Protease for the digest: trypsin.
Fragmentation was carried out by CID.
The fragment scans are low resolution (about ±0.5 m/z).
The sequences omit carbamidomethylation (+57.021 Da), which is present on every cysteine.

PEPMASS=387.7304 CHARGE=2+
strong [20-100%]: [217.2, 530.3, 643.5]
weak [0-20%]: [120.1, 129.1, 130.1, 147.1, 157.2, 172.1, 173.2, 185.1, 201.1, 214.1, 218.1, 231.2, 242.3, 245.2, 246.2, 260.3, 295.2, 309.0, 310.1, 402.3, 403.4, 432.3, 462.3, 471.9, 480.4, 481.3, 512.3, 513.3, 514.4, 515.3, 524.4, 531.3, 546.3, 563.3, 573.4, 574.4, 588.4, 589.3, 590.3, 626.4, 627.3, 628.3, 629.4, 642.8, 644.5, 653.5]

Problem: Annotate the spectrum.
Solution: 530.3 is y5; 217.2 is a2; 643.5 is y6; 245.2 is b2; 402.3 is y4; 531.3 is y5 isotope; 513.3 is y5-NH3; 644.5 is y6 isotope; 628.3 is b6; 512.3 is y5-H2O; 515.3 is b5; 147.1 is y1; 260.3 is y2; 403.4 is y4 isotope; 514.4 is y5-NH3 isotope; 629.4 is b6 isotope

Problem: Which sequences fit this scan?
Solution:
1. MLQAAIK, probability 95%

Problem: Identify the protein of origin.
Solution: Glutamyl-tRNA amidotransferase (AZI86_07760, A0A150WQZ5, Bdellovibrio bacteriovorus), residues 28 to 34; number of other genes with the same peptide: 2.

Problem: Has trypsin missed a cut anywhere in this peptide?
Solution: Zero.